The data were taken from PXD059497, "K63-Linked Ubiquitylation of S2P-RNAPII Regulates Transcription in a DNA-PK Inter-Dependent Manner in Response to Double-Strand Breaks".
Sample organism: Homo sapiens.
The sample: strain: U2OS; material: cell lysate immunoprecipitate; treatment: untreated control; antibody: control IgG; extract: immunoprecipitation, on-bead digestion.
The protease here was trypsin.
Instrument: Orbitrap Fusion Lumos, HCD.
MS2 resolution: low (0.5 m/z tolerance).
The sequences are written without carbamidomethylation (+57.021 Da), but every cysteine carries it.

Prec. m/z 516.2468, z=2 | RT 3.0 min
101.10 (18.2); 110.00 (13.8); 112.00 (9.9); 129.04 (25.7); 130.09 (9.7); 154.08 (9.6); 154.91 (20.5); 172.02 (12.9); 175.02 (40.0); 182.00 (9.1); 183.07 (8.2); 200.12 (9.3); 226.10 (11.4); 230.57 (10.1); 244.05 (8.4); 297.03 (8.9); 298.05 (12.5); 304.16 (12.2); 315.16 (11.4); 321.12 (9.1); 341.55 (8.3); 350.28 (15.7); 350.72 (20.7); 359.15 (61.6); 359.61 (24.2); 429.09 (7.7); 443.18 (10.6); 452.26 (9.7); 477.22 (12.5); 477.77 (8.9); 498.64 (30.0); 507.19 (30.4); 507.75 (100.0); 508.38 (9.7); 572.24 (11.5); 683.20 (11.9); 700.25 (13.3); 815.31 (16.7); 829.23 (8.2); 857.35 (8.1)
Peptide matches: {"QADQEERR": "65%", "ADQQEERR": "10%"}
Assignments for the first candidate: 359.15 -> y5^2, 175.02 -> y1, 507.19 -> p-H2O^2, 101.10 -> a1, 815.31 -> y6-NH3, 700.25 -> y5-NH3, 172.02 -> a2, 298.05 -> b3-NH3, 683.20 -> b6-H2O, 572.24 -> b5, 315.16 -> b3, 443.18 -> b4, 452.26 -> y7^2, 200.12 -> b2, 182.00 -> b2-H2O, 297.03 -> b3-H2O, 857.35 -> b7, 429.09 -> b7^2